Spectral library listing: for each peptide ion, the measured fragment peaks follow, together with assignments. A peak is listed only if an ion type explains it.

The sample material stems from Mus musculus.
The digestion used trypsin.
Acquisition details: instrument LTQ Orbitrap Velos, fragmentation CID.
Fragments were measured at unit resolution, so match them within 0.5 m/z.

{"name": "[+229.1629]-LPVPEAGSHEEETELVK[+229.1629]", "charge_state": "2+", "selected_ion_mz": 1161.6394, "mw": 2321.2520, "productMz": [343.2,376.4,475.5,511.5,539.4,588.6,765.5,779.4,818.5,836.4,837.4,867.9,883.5,892.5,924.6,947.6,980.6,981.6,990.5,1076.6,1117.5,1118.6,1152.7,1205.6,1246.6,1342.6,1375.7,1429.7,1486.7,1487.7,1504.7,1505.7,1557.8,1558.7,1734.8,1735.8,1783.8,1784.8,1847.8,1946.8,1947.8,1979.8,1980.9], "rel_int": [8,9,9,7,27,12,12,5,16,7,4,7,7,75,7,12,7,12,100,14,8,7,10,7,9,8,8,5,18,4,10,8,22,4,10,4,61,19,6,15,6,44,10], "annotation": ["b1","y1","y2","a3","b3","y3","b5","y12^2","y5 or b6-H2O","b6","b6 isotope","b14^2","y14-H2O^2","y14^2","b15^2","y6","b8","y16-H2O^2","y16^2","y7","b9","b9 isotope","parent-H2O^2","y8","b10","y9","b11","y10","y11","y11 isotope","b12","b12 isotope","y12","y12 isotope","b14","b14 isotope","y14","y14 isotope","b15","b16","b16 isotope","y16","y16 isotope"]}
How sure: very strong

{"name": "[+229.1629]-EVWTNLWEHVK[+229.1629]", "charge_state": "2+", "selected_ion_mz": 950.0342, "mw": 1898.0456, "productMz": [331.3,359.2,376.3,430.3,458.3,475.3,612.4,616.3,644.4,645.3,721.5,741.3,742.5,745.4,841.4,859.5,860.6,927.4,928.3,940.9,972.5,973.5,1040.5,1154.5,1158.6,1255.5,1256.5,1287.6,1288.5,1424.6,1425.7,1441.8,1442.7,1523.7,1524.7,1540.8,1541.8], "rel_int": [17,34,53,17,54,43,79,16,39,14,15,44,16,48,20,55,22,98,42,38,82,38,43,60,36,55,21,100,32,77,23,64,18,69,17,20,20], "annotation": ["a1","b1","y1","a2","b2","y2","y3","a3","b3","b3 isotope","y9^2","y4","y4 isotope","b4","b5-H2O","b5","b5 isotope","y5","y5 isotope","parent-H2O^2","b6","b6 isotope","y6","y7","b7","y8","y8 isotope","b8","b8 isotope","b9","b9 isotope","y9","y9 isotope","b10","b10 isotope","y10","y10 isotope"]}
How sure: very strong

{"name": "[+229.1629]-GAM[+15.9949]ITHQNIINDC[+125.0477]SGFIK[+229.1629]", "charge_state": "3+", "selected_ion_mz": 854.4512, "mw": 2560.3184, "productMz": [376.2,489.4,492.8,550.1,606.2,663.0,693.6,694.5,777.6,780.4,781.3,891.7,926.2,1008.5,1037.2,1093.8,1102.6,1123.5,1124.5,1237.5,1238.5,1350.6,1351.7], "rel_int": [31,29,20,100,80,57,30,14,82,26,17,21,24,50,55,71,30,36,18,72,60,47,40], "annotation": ["y1","y2","b7^2","b8^2","b9^2","b10^2","y4","y4 isotope","b12^2","y5","y5 isotope","b13^2","b14-H2O^2","y6","b16^2","b17^2","y16^2","y7","y7 isotope","y8","y8 isotope","y9","y9 isotope"]}
How sure: very strong

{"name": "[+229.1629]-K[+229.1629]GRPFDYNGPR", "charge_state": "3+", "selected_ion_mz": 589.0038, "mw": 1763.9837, "productMz": [400.8,523.0,531.1,571.6,580.4,583.3,606.3,607.2,662.1,718.8,747.5,795.8,965.4,966.4], "rel_int": [19,4,10,19,100,82,56,7,3,9,15,19,19,3], "annotation": ["b3^2","b5^2","b10^3","b6-H2O^2","b6^2","parent-H2O^3","y5","y5 isotope","b7^2","b8^2","b9^2","b10^2","y8","y8 isotope"]}
How sure: very strong

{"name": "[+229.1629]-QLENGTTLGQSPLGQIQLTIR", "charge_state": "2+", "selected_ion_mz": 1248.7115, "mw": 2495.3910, "productMz": [600.4,630.4,714.4,771.5,872.5,928.5,955.5,973.5,1041.6,1068.5,1086.5,1138.7,1139.6,1143.6,1225.6,1226.8,1271.6,1340.7,1341.6,1353.7,1358.7,1410.8,1411.7,1523.8,1568.7,1624.8,1725.8,1753.7,1782.9,1783.9,1866.9,1880.0,1896.9], "rel_int": [23,13,14,11,19,23,17,27,8,19,38,78,10,12,68,56,32,12,13,7,38,100,32,41,17,50,12,15,22,11,12,7,33], "annotation": ["b3","y5","b4","b5","b6","y8","b7-H2O","b7","y9","b8-H2O","b8","y10","y10 isotope","b9","y11","y11 isotope","b10","b11-H2O","b11-NH3","y12","b11","y13","y13 isotope","y14","b13","y15","y16","b15","y17","y17 isotope","b16","y18-NH3","y18"]}
How sure: very strong